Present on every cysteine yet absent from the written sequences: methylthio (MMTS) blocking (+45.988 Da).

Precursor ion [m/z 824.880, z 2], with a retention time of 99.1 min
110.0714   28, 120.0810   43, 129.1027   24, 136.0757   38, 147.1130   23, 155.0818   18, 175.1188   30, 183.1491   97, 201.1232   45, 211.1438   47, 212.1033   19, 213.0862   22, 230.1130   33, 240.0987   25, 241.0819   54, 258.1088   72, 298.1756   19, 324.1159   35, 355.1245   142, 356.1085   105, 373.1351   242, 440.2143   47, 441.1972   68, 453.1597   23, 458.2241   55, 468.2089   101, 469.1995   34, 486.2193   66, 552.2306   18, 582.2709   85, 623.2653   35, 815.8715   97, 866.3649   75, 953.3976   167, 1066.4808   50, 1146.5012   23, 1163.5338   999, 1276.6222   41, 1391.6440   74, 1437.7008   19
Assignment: QEDIPISGWAVECR [very strong, 99%]
Modified residues: only the fixed ones
Chemical formula: C70H109N19O23S2
Explained intensity: 88%
Backbone bonds with an ion: 11 of 13
Taxon: Rattus norvegicus
Observed mass: 1647.745 Da
Order not shown by the fragments: Q1-E2, G8-W9
Assigned peaks:
175.12,y1
324.12,y2
453.16,y3
552.23,y4
623.27,y5
866.36,y7
953.40,y8
1066.48,y9
1163.53,y10
582.27,y10^2
1276.62,y11
1391.64,y12
258.11,b2
373.14,b3
486.22,b4
1146.50,y10-NH3
240.10,b2-H2O
241.08,b2-NH3
355.12,b3-H2O
356.11,b3-NH3
468.21,b4-H2O
230.11,a2
458.22,a4
815.87,prec-H2O^2
183.15,IP-CO internal
201.12,IS internal
211.14,IP internal
298.18,PIS internal

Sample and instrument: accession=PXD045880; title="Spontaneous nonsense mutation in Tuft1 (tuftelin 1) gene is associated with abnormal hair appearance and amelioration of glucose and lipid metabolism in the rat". The sample was taken from Rattus norvegicus. Liver powder solubilised in 1% SDS, reduced with TCEP, alkylated with MMTS, SP4 cleanup, Lys-C/trypsin digestion, C18 desalting; 50 cm C18 nanoLC, 120 min gradient, Orbitrap Exploris 480 DDA with FAIMS (-40/-60 V). Digested with trypsin. Acquired on Orbitrap Exploris 480 with HCD.